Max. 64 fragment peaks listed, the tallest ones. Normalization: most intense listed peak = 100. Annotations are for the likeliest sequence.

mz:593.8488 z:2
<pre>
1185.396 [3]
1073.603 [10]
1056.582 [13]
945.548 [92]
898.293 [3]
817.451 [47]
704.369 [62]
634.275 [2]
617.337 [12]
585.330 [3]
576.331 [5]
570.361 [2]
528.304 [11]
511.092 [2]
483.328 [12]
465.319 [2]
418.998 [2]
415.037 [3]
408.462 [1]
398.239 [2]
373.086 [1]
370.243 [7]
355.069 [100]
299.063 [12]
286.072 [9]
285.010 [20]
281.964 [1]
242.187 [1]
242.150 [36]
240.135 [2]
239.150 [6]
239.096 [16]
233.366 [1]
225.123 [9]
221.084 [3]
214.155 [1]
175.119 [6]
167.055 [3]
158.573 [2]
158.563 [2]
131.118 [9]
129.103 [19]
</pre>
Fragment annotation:
- y1, 175.12
- y6, 617.34
- y7, 704.37
- y8, 817.45
- y9, 945.55
- y10, 1073.60
- b2, 242.15
- b3, 370.24
- b4, 483.33
- b5, 570.36
- y10-NH3, 1056.58
- y10-H2O²⁺, 528.30
- b2-NH3, 225.12
- b4-H2O, 465.32
- a2, 214.16
- precursor-NH3²⁺, 585.33
- int. KI, 242.19
Putative peptide: IQKISGANLSR
How sure: very strong, 99%
Not ruled out: n/a
Modifications: none; Chemical formula: C50H91N17O16; Matched intensity: 58%; Bond coverage: 6 of 10; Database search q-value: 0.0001; Neutral mass: 1185.683 Da; Residues the ladder does not order: G6-S10

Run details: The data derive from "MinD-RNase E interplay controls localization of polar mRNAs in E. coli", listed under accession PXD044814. Material from Escherichia coli was analysed. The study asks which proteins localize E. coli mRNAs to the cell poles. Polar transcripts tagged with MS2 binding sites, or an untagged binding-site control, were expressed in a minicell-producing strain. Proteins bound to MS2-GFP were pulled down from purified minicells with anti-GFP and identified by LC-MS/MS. The sample: strain: chi1488 (minicell-producing); material: minicells (cell poles); extract: anti-GFP pull-down of MS2-GFP-bound RNA, on-bead tryptic digest. Digestion: trypsin. Acquisition instrument: Q Exactive Plus. Where isotope peaks gave a fragment's charge, it was converted to its singly charged m/z.